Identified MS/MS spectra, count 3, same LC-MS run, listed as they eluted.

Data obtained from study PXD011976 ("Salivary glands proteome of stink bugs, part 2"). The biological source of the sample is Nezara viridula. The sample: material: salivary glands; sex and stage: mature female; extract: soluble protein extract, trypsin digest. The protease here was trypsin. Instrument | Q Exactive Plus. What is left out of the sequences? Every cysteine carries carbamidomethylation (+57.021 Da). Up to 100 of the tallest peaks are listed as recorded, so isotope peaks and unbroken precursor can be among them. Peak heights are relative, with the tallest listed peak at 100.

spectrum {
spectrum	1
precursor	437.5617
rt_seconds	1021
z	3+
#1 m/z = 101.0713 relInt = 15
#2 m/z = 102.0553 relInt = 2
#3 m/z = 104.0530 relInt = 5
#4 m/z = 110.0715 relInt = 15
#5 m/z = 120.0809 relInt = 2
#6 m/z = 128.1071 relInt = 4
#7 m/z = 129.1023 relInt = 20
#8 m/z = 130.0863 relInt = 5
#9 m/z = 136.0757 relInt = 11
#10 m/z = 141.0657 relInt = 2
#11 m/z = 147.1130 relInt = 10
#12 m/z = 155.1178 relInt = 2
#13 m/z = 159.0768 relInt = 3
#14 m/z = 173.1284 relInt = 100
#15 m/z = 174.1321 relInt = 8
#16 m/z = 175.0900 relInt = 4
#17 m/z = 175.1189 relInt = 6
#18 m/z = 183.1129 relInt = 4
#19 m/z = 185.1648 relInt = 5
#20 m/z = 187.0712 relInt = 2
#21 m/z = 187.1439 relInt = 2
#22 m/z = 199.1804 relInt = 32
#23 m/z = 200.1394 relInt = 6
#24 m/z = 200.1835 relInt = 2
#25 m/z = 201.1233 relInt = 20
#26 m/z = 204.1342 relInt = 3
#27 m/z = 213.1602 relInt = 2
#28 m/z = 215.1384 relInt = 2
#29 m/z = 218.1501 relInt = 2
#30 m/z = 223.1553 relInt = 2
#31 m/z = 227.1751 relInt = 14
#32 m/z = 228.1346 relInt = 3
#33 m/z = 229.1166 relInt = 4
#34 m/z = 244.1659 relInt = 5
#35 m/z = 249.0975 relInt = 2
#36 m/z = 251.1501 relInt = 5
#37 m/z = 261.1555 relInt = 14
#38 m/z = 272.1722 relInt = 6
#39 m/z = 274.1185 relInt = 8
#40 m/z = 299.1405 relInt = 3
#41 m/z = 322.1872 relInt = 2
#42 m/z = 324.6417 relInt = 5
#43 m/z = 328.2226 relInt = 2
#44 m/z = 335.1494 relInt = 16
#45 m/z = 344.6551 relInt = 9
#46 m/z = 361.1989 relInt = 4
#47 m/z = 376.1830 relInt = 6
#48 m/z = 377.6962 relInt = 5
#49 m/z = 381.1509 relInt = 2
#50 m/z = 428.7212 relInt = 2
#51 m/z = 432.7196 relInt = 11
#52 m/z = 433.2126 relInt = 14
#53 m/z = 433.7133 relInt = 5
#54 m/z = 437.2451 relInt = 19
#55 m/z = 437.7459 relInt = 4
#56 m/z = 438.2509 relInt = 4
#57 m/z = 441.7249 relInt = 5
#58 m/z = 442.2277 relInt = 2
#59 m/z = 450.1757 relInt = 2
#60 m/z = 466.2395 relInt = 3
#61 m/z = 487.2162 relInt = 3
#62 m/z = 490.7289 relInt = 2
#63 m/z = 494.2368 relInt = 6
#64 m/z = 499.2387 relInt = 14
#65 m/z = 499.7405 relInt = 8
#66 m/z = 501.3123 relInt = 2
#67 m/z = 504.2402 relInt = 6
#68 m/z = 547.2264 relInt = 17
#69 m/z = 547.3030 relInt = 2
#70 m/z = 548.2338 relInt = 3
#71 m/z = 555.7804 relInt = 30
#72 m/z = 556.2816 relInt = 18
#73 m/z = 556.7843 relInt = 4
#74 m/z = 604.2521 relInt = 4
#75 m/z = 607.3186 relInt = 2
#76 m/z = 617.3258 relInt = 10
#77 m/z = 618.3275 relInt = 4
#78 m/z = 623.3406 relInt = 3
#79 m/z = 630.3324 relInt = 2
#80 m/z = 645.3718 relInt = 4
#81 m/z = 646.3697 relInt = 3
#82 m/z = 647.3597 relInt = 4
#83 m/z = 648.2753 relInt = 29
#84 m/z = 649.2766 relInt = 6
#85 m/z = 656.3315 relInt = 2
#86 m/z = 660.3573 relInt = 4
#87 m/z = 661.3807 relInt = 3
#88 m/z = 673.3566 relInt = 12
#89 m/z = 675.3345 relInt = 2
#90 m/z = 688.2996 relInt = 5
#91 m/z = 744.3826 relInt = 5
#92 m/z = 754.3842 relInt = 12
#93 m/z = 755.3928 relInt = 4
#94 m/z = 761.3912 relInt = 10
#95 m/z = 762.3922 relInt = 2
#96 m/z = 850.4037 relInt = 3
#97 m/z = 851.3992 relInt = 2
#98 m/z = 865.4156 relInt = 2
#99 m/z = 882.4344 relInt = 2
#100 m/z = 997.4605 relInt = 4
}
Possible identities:
* TVIDQHLQN[Deamidated]GGK | 99%
Peak identities: Imm-Q = 101.0713, Imm-H = 110.0715, y1-H2O+ = 129.1023, y1-NH3+ = 130.0863, y1+ = 147.1130, a2+ = 173.1284, a2+ 13C = 174.1321, b2-H2O+ = 183.1129, VI-CO internal = 185.1648, b2+ = 201.1233, y2+ = 204.1342, VI internal = 213.1602, HL-CO internal = 223.1553, ID internal = 229.1166, HL internal = 251.1501, y3+ = 261.1555, y4+ = 376.1830, y7++ = 377.6962, DQH internal = 381.1509, y8-NH3++ = 433.2126, y8-NH3++ 13C = 433.7133, y8++ = 441.7249, y8++ 13C = 442.2277, y5-NH3+ = 487.2162, y9-NH3++ = 490.7289, IDQH internal = 494.2368, y9++ = 499.2387, y9++ 13C = 499.7405, y5+ = 504.2402, y10++ = 555.7804, y10++ 13C = 556.2816, y10++ 13C2 = 556.7843, y6+ = 617.3258, y6+ 13C = 618.3275, y7+ = 754.3842, y7+ 13C = 755.3928, y8-NH3+ = 865.4156, y8+ = 882.4344, y9+ = 997.4605

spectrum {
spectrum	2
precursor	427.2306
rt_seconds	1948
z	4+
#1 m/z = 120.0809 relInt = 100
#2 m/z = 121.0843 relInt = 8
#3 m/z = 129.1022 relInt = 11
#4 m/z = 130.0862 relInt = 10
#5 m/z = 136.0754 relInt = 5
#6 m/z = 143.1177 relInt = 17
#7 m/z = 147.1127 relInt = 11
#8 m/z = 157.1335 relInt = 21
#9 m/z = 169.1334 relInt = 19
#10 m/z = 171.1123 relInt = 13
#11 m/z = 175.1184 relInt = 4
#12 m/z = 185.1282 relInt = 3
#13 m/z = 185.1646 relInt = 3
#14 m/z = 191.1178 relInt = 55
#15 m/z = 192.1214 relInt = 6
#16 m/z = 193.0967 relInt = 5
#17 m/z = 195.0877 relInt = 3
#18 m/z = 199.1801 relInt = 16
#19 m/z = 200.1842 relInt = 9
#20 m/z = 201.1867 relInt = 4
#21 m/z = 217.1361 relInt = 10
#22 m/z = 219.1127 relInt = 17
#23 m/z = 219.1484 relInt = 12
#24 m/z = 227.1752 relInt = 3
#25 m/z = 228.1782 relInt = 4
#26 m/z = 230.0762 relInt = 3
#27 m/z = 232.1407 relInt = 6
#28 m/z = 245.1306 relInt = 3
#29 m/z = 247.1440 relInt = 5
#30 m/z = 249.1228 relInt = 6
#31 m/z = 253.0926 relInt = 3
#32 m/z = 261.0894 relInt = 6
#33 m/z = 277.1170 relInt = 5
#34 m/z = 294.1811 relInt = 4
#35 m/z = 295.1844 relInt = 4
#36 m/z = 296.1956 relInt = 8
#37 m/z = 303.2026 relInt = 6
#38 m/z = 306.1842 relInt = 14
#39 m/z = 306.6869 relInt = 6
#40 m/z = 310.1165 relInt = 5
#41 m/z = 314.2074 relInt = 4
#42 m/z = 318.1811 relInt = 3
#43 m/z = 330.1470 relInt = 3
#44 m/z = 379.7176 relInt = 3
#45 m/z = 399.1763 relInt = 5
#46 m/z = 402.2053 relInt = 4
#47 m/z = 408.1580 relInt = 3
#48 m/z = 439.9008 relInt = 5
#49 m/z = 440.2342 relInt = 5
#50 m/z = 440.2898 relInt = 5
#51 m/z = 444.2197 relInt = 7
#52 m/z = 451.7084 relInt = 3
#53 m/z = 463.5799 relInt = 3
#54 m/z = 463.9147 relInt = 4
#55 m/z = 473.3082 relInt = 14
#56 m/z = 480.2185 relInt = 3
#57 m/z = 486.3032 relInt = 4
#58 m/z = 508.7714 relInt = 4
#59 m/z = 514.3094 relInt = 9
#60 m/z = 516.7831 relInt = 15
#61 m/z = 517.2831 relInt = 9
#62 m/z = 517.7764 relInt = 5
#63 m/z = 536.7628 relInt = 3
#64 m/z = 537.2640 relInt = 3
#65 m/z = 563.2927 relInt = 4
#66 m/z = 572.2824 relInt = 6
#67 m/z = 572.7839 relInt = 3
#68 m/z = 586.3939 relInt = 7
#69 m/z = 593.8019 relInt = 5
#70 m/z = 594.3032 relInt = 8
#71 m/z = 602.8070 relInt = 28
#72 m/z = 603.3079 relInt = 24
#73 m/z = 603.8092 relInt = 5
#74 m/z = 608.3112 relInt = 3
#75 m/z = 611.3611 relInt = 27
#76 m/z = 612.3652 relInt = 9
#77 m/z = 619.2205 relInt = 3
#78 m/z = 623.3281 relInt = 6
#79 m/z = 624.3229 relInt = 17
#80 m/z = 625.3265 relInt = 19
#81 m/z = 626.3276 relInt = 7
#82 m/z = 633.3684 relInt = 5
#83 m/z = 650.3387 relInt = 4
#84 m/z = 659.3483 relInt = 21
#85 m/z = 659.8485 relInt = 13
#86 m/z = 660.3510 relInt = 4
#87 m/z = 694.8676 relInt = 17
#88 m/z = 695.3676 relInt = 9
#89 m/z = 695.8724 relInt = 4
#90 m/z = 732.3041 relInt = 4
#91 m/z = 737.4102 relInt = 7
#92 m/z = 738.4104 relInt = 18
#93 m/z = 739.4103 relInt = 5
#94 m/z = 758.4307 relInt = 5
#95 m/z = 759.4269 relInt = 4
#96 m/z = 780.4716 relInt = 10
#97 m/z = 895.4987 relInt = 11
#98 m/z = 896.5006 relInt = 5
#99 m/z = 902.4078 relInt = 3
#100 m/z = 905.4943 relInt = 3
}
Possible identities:
* AFVAIGDHN[Deamidated]GHIGLGVK | 99%
Peak identities: Imm-F = 120.0809, Imm-F 13C = 121.0843, y1-H2O+ = 129.1022, y1-NH3+ = 130.0862, VA-CO internal = 143.1177, y1+ = 147.1127, AI-CO internal = 157.1335, VA internal = 171.1123, AI internal = 185.1282, a2+ = 191.1178, a2+ 13C = 192.1214, GH internal = 195.0877, b2+ = 219.1127, FV-CO internal = 219.1484, FV internal = 247.1440, DH internal = 253.0926, y3+ = 303.2026, GDH internal = 310.1165, b3+ = 318.1811, y12+++ = 402.2053, y13+++ = 439.9008, y13+++ 13C = 440.2342, y14+++ = 463.5799, y14+++ 13C = 463.9147, y5+ = 473.3082, y10++ = 516.7831, y10++ 13C = 517.2831, y6+ = 586.3939, y12-H2O++ = 593.8019, y12-H2O++ 13C = 594.3032, y12++ = 602.8070, y12++ 13C = 603.3079, y12++ 13C2 = 603.8092, y13-H2O++ = 650.3387, y13++ = 659.3483, y13++ 13C = 659.8485, y13++ 13C2 = 660.3510, y14++ = 694.8676, y14++ 13C = 695.3676, y14++ 13C2 = 695.8724, y8+ = 780.4716, y9+ = 895.4987, y9+ 13C = 896.5006

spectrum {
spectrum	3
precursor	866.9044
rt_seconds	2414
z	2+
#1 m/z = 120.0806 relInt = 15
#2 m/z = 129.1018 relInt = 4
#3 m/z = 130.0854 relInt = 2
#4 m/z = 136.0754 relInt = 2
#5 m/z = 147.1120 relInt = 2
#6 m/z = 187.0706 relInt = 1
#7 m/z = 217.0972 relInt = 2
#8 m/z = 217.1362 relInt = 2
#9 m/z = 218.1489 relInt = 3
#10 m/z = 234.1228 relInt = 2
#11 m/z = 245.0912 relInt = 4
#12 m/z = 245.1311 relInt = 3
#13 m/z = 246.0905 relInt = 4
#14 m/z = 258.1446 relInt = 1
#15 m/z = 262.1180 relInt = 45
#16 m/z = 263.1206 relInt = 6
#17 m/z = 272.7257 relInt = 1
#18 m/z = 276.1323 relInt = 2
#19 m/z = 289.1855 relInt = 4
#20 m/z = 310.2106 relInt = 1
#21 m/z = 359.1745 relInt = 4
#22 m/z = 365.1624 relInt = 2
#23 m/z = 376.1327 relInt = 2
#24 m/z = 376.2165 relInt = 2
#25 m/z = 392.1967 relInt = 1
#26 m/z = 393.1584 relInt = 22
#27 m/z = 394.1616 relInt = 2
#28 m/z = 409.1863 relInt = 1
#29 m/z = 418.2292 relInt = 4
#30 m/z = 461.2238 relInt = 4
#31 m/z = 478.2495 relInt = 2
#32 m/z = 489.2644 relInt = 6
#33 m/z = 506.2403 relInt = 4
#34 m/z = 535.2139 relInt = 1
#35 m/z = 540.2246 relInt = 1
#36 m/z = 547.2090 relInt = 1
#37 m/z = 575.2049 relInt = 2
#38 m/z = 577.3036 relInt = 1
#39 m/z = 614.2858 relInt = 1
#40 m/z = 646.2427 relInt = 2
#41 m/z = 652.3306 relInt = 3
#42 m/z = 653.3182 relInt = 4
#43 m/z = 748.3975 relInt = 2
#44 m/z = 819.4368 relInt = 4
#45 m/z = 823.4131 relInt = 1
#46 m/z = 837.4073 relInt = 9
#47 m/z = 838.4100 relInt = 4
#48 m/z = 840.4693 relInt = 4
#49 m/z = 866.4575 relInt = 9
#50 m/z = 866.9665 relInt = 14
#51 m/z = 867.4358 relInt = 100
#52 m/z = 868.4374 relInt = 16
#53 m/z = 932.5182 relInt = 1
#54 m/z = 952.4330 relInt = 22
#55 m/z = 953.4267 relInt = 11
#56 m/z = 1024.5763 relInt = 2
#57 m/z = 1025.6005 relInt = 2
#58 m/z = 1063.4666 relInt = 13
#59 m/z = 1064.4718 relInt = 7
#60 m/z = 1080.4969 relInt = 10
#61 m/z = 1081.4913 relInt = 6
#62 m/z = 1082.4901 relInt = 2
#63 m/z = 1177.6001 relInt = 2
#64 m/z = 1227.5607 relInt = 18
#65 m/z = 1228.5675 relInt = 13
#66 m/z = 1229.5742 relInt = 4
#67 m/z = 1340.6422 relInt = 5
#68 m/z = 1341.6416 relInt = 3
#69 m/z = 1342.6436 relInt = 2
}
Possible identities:
* FNMLFQN[Deamidated]GQYAEAAK | 99%
Peak identities: Imm-F = 120.0806, y1-H2O+ = 129.1018, y1-NH3+ = 130.0854, Imm-Y = 136.0754, y1+ = 147.1120, ML-CO internal = 217.1362, y2+ = 218.1489, a2+ = 234.1228, b2-NH3+ = 245.0912, ML internal = 245.1311, NM internal = 246.0905, b2+ = 262.1180, b2+ 13C = 263.1206, FQ internal = 276.1323, y3+ = 289.1855, NML internal = 359.1745, a3+ = 365.1624, b3-NH3+ = 376.1327, MLF internal = 392.1967, b3+ = 393.1584, b3+ 13C = 394.1616, y4+ = 418.2292, a4+ = 478.2495, y5+ = 489.2644, b4+ = 506.2403, y11++ = 614.2858, y6+ = 652.3306, b5+ = 653.3182, y8+ = 837.4073, y8+ 13C = 838.4100, y9+ = 952.4330, b9-H2O+ = 1063.4666, b9-H2O+ 13C = 1064.4718, y10+ = 1080.4969, y10+ 13C = 1081.4913, y10+ 13C2 = 1082.4901, y11+ = 1227.5607, y11+ 13C = 1228.5675, y11+ 13C2 = 1229.5742, y12+ = 1340.6422, y12+ 13C = 1341.6416, y12+ 13C2 = 1342.6436